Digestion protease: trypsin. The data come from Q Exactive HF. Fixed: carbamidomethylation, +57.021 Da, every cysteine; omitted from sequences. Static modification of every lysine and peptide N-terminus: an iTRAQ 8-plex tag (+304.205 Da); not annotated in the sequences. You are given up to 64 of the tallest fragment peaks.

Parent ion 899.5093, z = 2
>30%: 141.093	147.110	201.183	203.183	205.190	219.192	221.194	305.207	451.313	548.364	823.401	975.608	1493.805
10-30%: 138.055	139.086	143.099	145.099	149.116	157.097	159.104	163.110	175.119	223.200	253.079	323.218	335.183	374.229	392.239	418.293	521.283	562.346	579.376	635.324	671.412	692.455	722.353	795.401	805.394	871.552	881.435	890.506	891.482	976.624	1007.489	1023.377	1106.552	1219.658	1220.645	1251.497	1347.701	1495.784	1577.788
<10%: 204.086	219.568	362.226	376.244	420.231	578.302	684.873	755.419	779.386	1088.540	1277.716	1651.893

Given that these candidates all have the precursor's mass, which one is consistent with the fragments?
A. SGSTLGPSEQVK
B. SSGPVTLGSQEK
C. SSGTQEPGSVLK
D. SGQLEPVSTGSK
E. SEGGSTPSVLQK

Chosen: E (SEGGSTPSVLQK). The matched b and y ions number 3 for A, 3 for B, 3 for C, 3 for D and 15 for E.

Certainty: very high
Fragment annotation:
392.239  b1
451.313  y1
521.283  b2
562.346  y2-NH3
578.302  b3
579.376  y2
635.324  b4
692.455  y3
722.353  b5
805.394  b6-H2O
823.401  b6
890.506  precursor-H2O++
975.608  y6
1007.489  b8
1088.540  b9-H2O
1106.552  b9
1219.658  b10
1277.716  y10
1347.701  b11